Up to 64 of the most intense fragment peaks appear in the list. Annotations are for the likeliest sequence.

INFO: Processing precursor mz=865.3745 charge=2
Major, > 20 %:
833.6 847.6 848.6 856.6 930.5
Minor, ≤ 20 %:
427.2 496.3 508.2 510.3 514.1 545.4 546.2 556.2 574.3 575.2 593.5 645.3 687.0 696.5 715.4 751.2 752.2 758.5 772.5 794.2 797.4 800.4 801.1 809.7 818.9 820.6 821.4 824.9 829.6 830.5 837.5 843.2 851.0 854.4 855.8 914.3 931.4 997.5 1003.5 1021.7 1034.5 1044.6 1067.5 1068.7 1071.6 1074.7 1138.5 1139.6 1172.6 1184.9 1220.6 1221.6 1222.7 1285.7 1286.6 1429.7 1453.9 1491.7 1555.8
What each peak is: b6-H2O+ 427.2; y4+ 510.3; b7-H2O+ 574.3; b7-H2O+ isotope 575.2; b8-H2O+ 645.3; y11++ 687.0; y5+ 696.5; y12++ 715.4; y13++ 751.2; a9+ 772.5; b9+ 800.4; y6+ 843.2; precursor-H2O++ 856.6; y7+ 930.5; y7+ isotope 931.4; b11+ 1034.5; y8+ 1067.5; y9+ 1138.5; y9+ isotope 1139.6; b12+ 1220.6; y10+ 1285.7; y12+ 1429.7; b15+ 1555.8
Sequences that fit: {"ASAAGSFAHSM[+15.9949]WGYDR": 0.99}
Mods: oxidation on M11 | Error: +1.7 ppm | Share of listed intensity explained: 39% | Species: Cutibacterium granulosum | Order not shown by the fragments: A1-A3, G13-D15

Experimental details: The sample derives from Cutibacterium granulosum DSM 20700. Enzyme used for proteolysis: trypsin. The fragmentation method was CID, and the measurements were made on Orbitrap Fusion Lumos. Fragments were measured at unit resolution, so match them within 0.5 m/z.